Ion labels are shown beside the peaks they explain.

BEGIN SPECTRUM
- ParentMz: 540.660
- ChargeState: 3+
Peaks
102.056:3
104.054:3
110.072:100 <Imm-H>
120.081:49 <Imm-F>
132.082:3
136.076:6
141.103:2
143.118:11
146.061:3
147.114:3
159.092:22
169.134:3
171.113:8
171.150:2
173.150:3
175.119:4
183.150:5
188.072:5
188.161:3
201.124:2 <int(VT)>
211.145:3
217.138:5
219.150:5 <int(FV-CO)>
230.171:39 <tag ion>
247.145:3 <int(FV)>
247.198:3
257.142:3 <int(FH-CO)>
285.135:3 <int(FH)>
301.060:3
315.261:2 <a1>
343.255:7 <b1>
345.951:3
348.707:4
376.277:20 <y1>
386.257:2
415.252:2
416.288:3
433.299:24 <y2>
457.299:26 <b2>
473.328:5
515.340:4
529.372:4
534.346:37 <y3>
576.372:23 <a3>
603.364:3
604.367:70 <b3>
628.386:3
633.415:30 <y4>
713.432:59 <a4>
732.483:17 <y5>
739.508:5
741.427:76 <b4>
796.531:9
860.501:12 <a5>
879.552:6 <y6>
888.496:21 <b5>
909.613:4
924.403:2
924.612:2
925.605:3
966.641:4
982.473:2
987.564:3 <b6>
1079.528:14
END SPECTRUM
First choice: [TMT6plex]-INFHFVVTGK[TMT6plex] [very high]
Share of listed intensity explained: 78%
Bonds covered: 9 of 9
Measured neutral mass: 1618.958 Da

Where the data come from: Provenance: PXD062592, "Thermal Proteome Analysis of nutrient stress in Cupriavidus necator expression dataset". The sample was taken from Cupriavidus necator H16. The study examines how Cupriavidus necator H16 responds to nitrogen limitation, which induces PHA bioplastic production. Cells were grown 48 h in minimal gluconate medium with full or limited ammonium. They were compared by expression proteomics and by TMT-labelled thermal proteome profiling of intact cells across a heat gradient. Sample conditions: strain: H16; material: cells. Digestion enzyme: trypsin. The data come from Q Exactive. Multiply charged fragments may be listed at their singly charged m/z, since the data were charge-deconvoluted.